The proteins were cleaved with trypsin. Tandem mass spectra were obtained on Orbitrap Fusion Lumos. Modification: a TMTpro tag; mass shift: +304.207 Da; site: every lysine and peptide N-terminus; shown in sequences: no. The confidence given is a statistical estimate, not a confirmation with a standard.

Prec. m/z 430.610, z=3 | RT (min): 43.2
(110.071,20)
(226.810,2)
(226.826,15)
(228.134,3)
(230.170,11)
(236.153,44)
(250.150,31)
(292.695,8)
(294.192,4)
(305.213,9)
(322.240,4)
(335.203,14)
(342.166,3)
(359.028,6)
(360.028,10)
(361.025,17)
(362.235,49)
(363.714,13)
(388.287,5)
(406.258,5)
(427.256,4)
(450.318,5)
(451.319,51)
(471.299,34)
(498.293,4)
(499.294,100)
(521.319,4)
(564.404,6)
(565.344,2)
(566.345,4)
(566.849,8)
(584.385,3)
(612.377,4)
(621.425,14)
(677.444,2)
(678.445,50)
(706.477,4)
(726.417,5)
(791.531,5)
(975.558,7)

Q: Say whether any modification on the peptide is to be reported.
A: No, nothing to report.

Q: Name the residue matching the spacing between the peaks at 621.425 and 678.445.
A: It works out to 57.020, which fits glycine (G) (residue mass 57.021).

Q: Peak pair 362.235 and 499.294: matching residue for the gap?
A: The peaks are 137.059 apart, matching histidine (H) with residue mass 137.059.

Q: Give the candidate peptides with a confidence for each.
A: GHIGGIK (99%)

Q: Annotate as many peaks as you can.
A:
m/z 110.071: imm H
m/z 228.134: internal IGG
m/z 250.150: b2^2
m/z 305.213: cleaved tag
m/z 335.203: b4^2
m/z 362.235: b1
m/z 363.714: b5^2
m/z 451.319: y1
m/z 471.299: a2
m/z 499.294: b2
m/z 564.404: y2
m/z 584.385: a3
m/z 612.377: b3
m/z 621.425: y3
m/z 678.445: y4
m/z 726.417: b5
m/z 791.531: y5